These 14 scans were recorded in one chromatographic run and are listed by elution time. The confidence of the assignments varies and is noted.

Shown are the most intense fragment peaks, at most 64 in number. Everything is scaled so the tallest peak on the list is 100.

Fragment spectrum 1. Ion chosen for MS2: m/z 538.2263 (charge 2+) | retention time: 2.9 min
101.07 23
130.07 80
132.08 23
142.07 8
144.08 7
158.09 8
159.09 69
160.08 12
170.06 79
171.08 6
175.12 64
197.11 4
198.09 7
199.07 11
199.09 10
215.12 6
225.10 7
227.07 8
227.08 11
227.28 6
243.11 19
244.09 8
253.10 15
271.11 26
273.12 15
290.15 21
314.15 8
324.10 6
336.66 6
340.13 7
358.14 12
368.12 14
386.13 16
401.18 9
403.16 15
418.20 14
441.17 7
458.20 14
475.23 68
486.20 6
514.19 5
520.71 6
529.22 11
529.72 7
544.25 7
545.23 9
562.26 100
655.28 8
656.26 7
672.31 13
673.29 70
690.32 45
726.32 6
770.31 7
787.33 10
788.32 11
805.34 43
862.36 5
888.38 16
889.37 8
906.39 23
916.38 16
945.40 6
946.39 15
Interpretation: unknown

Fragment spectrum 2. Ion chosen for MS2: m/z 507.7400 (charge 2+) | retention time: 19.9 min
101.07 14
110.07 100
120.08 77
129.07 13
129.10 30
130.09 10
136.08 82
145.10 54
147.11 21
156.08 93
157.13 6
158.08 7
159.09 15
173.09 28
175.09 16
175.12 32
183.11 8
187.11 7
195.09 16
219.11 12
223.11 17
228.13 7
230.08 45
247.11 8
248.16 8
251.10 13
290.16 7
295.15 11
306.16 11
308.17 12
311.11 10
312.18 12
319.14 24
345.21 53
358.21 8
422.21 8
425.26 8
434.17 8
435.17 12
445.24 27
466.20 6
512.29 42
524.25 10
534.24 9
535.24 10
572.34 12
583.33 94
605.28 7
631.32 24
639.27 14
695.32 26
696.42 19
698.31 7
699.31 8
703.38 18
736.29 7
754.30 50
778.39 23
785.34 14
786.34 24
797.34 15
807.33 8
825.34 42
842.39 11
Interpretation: TAFWSGM[+15.9949]AK, probability 0.80
Peak assignments:
120.08  imm F
145.10  a(2)
129.10  y(1)-H2O
173.09  b(2)
445.24  y(5)-CH4SO
695.32  y(6)
631.32  y(6)-CH4SO
778.39  y(7)-CH4SO
147.11  y(1)
159.09  imm W
842.39  y(7)
130.09  y(1)-NH3
422.21  y(4)
358.21  y(4)-CH4SO

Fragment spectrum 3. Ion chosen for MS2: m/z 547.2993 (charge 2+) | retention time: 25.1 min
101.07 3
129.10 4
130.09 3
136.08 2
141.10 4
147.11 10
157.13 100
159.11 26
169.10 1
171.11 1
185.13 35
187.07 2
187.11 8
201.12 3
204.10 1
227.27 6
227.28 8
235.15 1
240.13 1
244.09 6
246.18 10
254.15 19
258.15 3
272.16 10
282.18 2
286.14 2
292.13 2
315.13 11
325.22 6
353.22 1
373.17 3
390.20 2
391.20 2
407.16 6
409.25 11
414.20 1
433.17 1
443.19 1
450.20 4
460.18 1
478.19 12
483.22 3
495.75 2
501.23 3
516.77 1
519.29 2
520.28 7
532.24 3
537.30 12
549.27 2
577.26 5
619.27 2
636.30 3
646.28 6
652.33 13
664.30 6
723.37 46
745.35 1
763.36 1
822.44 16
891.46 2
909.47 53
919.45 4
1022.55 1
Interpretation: ALSVADQYVK, probability 0.99
Peak assignments:
157.13  a(2)
909.47  y(8)
723.37  y(6)
185.13  b(2)
159.11  internal-SV-CO
254.15  b(3)-H2O
822.44  y(7)
652.33  y(5)
478.19  internal-ADQY
537.30  y(4)
315.13  internal-ADQ
409.25  y(3)
272.16  b(3)
246.18  y(2)
147.11  y(1)
187.11  internal-SV
520.28  y(4)-NH3
407.16  internal-DQY
244.09  internal-DQ
129.10  y(1)-H2O
130.09  y(1)-NH3
101.07  imm Q
201.12  internal-LS
258.15  internal-SVA
373.17  internal-SVAD
891.46  y(8)-H2O
136.08  imm Y
286.14  internal-VAD
519.29  y(4)-H2O
292.13  internal-QY
391.20  internal-QYV
187.07  internal-AD
169.10  internal-SV-H2O
353.22  b(4)-H2O
1022.55  y(9)
171.11  internal-VA
240.13  internal-SVA-H2O
414.20  internal-VADQ

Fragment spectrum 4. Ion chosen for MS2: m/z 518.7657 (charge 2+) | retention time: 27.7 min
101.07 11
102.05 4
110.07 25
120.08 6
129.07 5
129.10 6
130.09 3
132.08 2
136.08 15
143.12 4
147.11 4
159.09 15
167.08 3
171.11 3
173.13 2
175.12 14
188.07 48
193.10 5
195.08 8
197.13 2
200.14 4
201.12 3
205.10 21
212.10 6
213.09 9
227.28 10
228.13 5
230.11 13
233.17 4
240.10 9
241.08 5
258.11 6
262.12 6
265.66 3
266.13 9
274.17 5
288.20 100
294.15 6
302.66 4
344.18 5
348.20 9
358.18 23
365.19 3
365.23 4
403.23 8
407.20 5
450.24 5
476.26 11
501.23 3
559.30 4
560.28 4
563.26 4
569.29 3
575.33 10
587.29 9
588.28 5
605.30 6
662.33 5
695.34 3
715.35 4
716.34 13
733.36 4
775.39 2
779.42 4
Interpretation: QEPLHQVW, probability 0.98
Peak assignments:
110.07  imm H
358.18  b(6)-H2O++
205.10  y(1)
159.09  imm W
716.34  b(6)-NH3
230.11  a(2)
476.26  internal-PLHQ
101.07  a(1)
575.33  internal-PLHQV
587.29  b(5)-H2O
348.20  internal-PLH
240.10  b(2)-H2O
605.30  b(5)
294.15  b(5)-H2O++
258.11  b(2)
450.24  b(4)-H2O
241.08  b(2)-NH3
588.28  b(5)-NH3
733.36  b(6)
102.05  imm E
715.35  b(6)-H2O
779.42  y(6)
365.19  internal-HQV
569.29  y(4)

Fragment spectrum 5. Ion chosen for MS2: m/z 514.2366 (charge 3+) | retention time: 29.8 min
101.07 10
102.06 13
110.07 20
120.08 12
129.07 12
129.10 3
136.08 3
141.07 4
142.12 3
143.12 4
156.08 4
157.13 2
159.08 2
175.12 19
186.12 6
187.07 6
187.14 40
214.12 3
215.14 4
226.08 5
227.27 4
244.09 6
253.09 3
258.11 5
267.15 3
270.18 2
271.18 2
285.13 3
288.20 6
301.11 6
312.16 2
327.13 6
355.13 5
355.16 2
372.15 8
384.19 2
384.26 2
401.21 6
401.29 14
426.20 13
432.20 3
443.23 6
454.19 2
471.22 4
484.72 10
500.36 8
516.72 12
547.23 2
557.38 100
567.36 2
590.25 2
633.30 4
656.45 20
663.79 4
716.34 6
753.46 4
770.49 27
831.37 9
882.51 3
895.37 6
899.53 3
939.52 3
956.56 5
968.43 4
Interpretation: TIFFHDM[+15.9949]TMPER, probability 0.90
Peak assignments:
187.14  a(2)
110.07  imm H
175.12  y(1)
102.06  imm E
120.08  imm F
516.72  y(8)++
484.72  y(8)-CH4SO++
831.37  y(7)-CH4SO
401.21  y(3)
895.37  y(7)
716.34  y(6)-CH4SO
968.43  y(8)-CH4SO
633.30  y(5)
663.79  y(10)++
215.14  b(2)
432.20  internal-FFH
384.19  y(3)-NH3
547.23  internal-FFHD
590.25  y(9)++

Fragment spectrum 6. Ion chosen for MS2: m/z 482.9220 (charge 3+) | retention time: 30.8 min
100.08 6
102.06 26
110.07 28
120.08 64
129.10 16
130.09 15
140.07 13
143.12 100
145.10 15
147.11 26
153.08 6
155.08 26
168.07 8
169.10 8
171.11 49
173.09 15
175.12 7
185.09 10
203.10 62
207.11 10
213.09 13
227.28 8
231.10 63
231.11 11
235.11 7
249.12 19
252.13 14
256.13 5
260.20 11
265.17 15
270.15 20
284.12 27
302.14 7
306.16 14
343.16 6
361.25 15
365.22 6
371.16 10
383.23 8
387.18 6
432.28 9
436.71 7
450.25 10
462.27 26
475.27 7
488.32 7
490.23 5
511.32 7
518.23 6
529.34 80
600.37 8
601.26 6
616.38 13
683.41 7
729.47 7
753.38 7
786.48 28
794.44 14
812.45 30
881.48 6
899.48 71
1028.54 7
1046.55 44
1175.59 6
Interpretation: VATEFSET[-18.0106]APATLK, probability 0.80; else VATEFSE[-18.0106]TAPATLK, probability 0.10
Positional isomers that this scan does not fully resolve.
Peak assignments (top candidate):
143.12  a(2)
529.34  y(5)
899.48  y(9)
120.08  imm F
231.10  internal-TE
203.10  internal-TE-CO
171.11  b(2)
1046.55  y(10)
812.45  y(8)
284.12  internal-ET[-18.0106]A
147.11  y(1)
155.08  internal-T[-18.0106]A
102.06  imm E
270.15  internal-PAT
129.10  y(1)-H2O
173.09  internal-AT
265.17  y(5)++
145.10  internal-AT-CO
130.09  y(1)-NH3
361.25  y(3)
252.13  internal-T[-18.0106]AP
794.44  y(8)-H2O
213.09  internal-ET[-18.0106]
260.20  y(2)
185.09  internal-ET[-18.0106]-CO
207.11  internal-FS-CO
371.16  internal-SET[-18.0106]A
450.25  y(9)++
432.28  y(4)
600.37  y(6)
169.10  internal-AP
383.23  internal-PATL
302.14  internal-ATE
235.11  internal-FS
1028.54  y(10)-H2O
511.32  y(5)-H2O
683.41  y(7)
1175.59  y(11)
881.48  y(9)-H2O

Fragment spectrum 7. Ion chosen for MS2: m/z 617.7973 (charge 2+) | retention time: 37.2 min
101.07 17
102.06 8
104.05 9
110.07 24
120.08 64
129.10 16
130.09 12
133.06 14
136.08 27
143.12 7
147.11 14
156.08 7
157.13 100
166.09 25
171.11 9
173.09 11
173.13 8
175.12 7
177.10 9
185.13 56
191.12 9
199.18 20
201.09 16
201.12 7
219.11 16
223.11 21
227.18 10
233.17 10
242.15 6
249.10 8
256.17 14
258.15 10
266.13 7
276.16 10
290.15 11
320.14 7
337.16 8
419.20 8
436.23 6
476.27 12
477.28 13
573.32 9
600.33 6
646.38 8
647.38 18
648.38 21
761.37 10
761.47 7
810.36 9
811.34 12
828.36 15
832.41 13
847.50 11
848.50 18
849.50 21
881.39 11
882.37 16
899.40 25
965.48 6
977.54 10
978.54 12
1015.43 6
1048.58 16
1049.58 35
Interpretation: QHAVYDNAIGF, probability 0.99
Peak assignments:
120.08  imm F
136.08  imm Y
166.09  y(1)
899.40  b(8)
110.07  imm H
223.11  y(2)
101.07  a(1)
882.37  b(8)-NH3
828.36  b(7)
811.34  b(7)-NH3
881.39  b(8)-H2O
810.36  b(7)-H2O
419.20  b(4)-NH3
337.16  b(3)
249.10  b(2)-NH3
266.13  b(2)
320.14  b(3)-NH3
436.23  b(4)
242.15  internal-AIG

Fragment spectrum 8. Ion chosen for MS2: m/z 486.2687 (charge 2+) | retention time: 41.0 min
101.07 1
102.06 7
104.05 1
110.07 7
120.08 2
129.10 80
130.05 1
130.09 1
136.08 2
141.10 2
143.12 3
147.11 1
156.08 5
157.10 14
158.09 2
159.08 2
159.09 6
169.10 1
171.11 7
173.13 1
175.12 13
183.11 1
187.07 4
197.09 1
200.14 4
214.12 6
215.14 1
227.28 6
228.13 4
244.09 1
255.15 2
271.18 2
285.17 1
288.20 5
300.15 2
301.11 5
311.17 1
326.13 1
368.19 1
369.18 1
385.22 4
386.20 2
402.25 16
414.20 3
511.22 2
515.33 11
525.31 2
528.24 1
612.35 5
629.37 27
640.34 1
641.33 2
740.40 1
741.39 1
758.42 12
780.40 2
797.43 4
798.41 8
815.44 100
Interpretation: [+43.0058]-IGENINIR, probability 0.80
Peak assignments:
815.44  y(7)
129.10  a(1)
629.37  y(5)
402.25  y(3)
157.10  b(1)
175.12  y(1)
758.42  y(6)
515.33  y(4)
798.41  y(7)-NH3
102.06  imm E
214.12  b(2)
301.11  internal-GEN
288.20  y(2)
612.35  y(5)-NH3
385.22  y(3)-NH3
187.07  internal-GE
228.13  internal-NI
200.14  internal-NI-CO
414.20  internal-GENI
159.08  internal-GE-CO
271.18  y(2)-NH3
158.09  y(1)-NH3
741.39  y(6)-NH3
244.09  internal-EN
740.40  y(6)-H2O

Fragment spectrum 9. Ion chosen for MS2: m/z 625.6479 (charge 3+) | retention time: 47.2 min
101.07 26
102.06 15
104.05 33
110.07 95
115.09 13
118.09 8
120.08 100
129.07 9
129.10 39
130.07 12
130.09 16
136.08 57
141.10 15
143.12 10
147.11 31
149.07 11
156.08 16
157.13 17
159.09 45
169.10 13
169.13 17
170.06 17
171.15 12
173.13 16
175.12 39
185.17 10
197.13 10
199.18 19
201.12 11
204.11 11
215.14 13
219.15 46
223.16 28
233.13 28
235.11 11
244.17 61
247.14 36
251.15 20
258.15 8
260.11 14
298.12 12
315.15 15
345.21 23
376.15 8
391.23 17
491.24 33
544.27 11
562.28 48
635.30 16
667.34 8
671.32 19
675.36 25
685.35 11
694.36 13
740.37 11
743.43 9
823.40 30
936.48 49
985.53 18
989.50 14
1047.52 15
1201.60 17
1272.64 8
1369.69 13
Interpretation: VFMQPASEGT[-18.0106]GIIAGGAMR, probability 0.75; else VFMQPAS[-18.0106]EGTGIIAGGAMR, probability 0.05
Positional isomers that this scan does not fully resolve.
Peak assignments (top candidate):
120.08  imm F
562.28  y(6)
219.15  a(2)
175.12  y(1)
247.14  b(2)
491.24  y(5)
104.05  imm M
101.07  imm Q
675.36  y(7)
985.53  y(11)
1201.60  y(13)
102.06  imm E
260.11  internal-GAM
1369.69  y(15)
685.35  y(15)++
740.37  y(16)-H2O++
1272.64  y(14)

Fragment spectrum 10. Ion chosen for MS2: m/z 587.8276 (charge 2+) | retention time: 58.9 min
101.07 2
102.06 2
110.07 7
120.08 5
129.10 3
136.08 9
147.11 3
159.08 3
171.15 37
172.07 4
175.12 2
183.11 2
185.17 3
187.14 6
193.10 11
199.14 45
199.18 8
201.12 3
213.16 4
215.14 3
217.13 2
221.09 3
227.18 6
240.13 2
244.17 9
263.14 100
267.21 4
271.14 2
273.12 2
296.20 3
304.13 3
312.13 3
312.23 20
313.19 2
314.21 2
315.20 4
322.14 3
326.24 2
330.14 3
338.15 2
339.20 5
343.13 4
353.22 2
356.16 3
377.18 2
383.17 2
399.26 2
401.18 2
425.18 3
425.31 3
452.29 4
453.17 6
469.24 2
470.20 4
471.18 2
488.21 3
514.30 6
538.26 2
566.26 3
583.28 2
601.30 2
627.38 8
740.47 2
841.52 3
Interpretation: VVILSAGTGNPF, probability 0.55
Peak assignments:
263.14  y(2)
199.14  b(2)
171.15  a(2)
312.23  b(3)
199.18  internal-IL-CO
227.18  internal-IL
120.08  imm F
213.16  internal-VI
172.07  internal-GN
330.14  internal-GTGN
159.08  internal-SA
296.20  internal-ILS-H2O
185.17  internal-VI-CO
201.12  internal-LS
425.31  b(4)
326.24  internal-VIL
273.12  internal-TGN
183.11  internal-LS-H2O
314.21  internal-ILS
377.18  y(3)

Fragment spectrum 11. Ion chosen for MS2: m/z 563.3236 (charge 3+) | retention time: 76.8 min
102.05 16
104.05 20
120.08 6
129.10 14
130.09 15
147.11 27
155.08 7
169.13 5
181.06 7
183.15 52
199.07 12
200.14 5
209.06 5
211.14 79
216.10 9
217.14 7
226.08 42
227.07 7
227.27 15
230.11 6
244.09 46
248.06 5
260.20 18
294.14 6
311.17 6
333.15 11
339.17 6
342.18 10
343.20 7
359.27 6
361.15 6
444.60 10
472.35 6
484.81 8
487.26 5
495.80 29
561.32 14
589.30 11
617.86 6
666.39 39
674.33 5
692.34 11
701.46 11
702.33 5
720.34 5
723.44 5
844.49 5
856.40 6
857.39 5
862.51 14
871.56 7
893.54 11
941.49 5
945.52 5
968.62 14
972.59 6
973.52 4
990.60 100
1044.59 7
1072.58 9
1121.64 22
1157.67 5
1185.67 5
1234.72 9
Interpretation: no confident match

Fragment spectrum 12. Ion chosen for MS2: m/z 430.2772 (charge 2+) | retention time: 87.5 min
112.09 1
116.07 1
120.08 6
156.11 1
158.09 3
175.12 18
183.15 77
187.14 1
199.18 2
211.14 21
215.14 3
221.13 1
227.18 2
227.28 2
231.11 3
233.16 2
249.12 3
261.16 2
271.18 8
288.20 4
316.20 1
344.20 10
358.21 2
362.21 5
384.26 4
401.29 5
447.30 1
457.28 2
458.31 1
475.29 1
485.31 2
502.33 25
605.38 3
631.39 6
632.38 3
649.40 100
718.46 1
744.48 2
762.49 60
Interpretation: PLFTLIR, probability 0.90
Peak assignments:
649.40  y(5)
183.15  a(2)
762.49  y(6)
502.33  y(4)
211.14  b(2)
175.12  y(1)
344.20  internal-LFT-H2O
271.18  y(2)-NH3
631.39  y(5)-H2O
120.08  imm F
401.29  y(3)
362.21  internal-LFT
384.26  y(3)-NH3
288.20  y(2)
632.38  y(5)-NH3
249.12  internal-FT
215.14  internal-TL
158.09  y(1)-NH3
231.11  internal-FT-H2O
233.16  internal-LF-CO
199.18  internal-LI-CO
744.48  y(6)-H2O
227.18  internal-LI
485.31  y(4)-NH3
358.21  b(3)
261.16  internal-LF
475.29  internal-LFTL
221.13  internal-FT-CO
112.09  imm R-NH3
187.14  internal-TL-CO
316.20  y(5)-H2O++

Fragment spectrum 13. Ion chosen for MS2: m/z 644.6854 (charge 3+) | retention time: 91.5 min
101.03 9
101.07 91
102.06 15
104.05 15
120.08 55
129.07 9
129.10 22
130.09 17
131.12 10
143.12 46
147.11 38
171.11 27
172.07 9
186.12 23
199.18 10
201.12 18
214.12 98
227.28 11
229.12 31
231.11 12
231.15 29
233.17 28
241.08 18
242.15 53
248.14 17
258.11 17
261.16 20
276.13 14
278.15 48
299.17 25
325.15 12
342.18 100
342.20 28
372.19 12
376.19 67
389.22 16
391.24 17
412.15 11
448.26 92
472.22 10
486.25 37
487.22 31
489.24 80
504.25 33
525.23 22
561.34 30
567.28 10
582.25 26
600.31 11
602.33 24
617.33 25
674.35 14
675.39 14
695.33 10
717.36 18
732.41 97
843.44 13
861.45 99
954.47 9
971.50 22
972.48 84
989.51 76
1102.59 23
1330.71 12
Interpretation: [+43.0058]-GLQFLDLIQEGNIGLMK, probability 0.85
Peak assignments:
342.18  b(3)
861.45  y(8)
214.12  b(2)
732.41  y(7)
448.26  y(4)
101.07  imm Q
972.48  y(9)-NH3
489.24  b(4)
989.51  y(9)
376.19  internal-FLD
120.08  imm F
242.15  internal-LQ
278.15  y(2)
143.12  internal-IG-CO
147.11  y(1)
486.25  y(9)-H2O++
504.25  internal-QFLD
229.12  internal-LD
561.34  y(5)
233.17  internal-FL-CO
342.20  internal-LDL
171.11  internal-IG
602.33  b(5)
186.12  a(2)
1102.59  y(10)
129.10  y(1)-H2O
971.50  y(9)-H2O
261.16  internal-FL
717.36  b(6)
201.12  internal-LD-CO
248.14  internal-QF-CO
258.11  internal-QE
391.24  y(3)
130.09  y(1)-NH3
389.22  internal-LQF
104.05  imm M
102.06  imm E
675.39  y(6)
276.13  internal-QF
843.44  y(8)-H2O
1330.71  y(12)
325.15  b(3)-NH3
472.22  b(4)-NH3
101.03  b(1)
172.07  internal-GN

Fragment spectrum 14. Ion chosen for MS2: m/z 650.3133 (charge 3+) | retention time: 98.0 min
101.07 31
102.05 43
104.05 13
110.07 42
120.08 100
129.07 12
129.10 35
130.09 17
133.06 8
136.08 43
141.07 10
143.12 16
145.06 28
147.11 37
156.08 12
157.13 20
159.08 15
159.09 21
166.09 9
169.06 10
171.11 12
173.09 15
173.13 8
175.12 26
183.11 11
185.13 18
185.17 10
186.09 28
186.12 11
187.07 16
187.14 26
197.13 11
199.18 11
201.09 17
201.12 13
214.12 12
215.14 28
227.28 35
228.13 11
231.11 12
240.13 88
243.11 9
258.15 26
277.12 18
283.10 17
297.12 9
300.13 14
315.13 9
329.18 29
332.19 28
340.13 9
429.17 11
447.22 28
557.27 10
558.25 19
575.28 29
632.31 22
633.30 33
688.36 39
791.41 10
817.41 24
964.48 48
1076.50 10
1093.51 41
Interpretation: [+43.0058]-TLAEGQNVEFEIQDGQK, probability 0.85
Peak assignments:
120.08  imm F
240.13  b(2)-H2O
964.48  y(8)
102.05  imm E
1093.51  y(9)
688.36  y(6)
147.11  y(1)
129.10  y(1)-H2O
101.07  imm Q
329.18  b(3)
575.28  y(5)
447.22  y(4)
186.09  internal-GQ
332.19  y(3)
145.06  b(1)
258.15  b(2)
817.41  y(7)
157.13  internal-LA-CO
558.25  y(5)-NH3
277.12  internal-EF
185.13  internal-LA
130.09  y(1)-NH3
201.09  internal-AE
187.07  internal-EG
173.09  internal-AE-CO
159.08  internal-EG-CO
300.13  internal-GQN
214.12  internal-NV
429.17  internal-EGQN
186.12  internal-NV-CO
169.06  internal-EG-H2O
557.27  y(5)-H2O
315.13  internal-EGQ
243.11  internal-QN
297.12  internal-EGQ-H2O

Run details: Digestion of the proteins employed trypsin. Fragmentation was carried out by HCD.